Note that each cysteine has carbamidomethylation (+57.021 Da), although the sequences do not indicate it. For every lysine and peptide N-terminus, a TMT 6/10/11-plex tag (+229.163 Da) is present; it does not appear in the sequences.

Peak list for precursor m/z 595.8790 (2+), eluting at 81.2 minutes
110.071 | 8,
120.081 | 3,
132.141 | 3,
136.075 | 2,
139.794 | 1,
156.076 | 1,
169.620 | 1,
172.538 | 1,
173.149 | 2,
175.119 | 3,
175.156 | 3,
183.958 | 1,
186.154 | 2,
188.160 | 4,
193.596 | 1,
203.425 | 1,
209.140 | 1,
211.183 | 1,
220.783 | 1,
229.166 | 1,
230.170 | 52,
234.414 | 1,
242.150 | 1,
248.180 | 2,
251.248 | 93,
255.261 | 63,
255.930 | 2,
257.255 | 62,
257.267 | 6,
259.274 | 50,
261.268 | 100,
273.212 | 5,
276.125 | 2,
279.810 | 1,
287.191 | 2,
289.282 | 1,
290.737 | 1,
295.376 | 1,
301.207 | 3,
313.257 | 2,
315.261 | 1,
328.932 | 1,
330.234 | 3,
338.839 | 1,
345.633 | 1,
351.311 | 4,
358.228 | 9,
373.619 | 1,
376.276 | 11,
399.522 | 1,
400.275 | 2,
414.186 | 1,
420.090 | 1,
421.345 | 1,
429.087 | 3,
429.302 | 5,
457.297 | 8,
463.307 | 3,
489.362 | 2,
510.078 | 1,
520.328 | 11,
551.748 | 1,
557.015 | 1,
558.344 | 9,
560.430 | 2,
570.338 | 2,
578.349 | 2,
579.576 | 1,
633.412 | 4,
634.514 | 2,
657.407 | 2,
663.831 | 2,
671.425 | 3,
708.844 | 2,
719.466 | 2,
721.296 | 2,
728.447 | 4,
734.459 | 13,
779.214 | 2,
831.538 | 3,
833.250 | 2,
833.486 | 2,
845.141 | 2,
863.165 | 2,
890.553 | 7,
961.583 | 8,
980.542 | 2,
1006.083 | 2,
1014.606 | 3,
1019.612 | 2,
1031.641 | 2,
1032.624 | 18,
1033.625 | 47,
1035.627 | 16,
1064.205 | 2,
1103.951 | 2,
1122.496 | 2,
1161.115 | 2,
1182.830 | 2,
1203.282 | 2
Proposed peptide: AGVTLGSK
Certainty: probable
Mass error: -0.1 ppm
Bond coverage: 7 of 7
Species: Mytilus galloprovincialis
Assigned peaks:
* 376.276 = y(1)
* 463.307 = y(2)
* 520.328 = y(3)
* 633.412 = y(4)
* 734.459 = y(5)
* 890.553 = y(7)
* 301.207 = b(1)
* 358.228 = b(2)
* 457.297 = b(3)
* 558.344 = b(4)
* 671.425 = b(5)
* 728.447 = b(6)
* 273.212 = a(1)
* 330.234 = a(2)
* 429.302 = a(3)
* 230.170 = intact tag

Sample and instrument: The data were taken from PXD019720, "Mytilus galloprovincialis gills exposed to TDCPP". Sample source (organism): Mytilus galloprovincialis. Conditions of this sample: run type: fraction series; material: gills; mixed conditions: control, solvent control (acetone) and TDCPP 10 µg/L at 7 and 28 days; extract: high pH reversed-phase peptide fraction; fraction: fraction 6. Peptides were produced with trypsin as the protease. Acquisition instrument: LTQ Orbitrap Elite.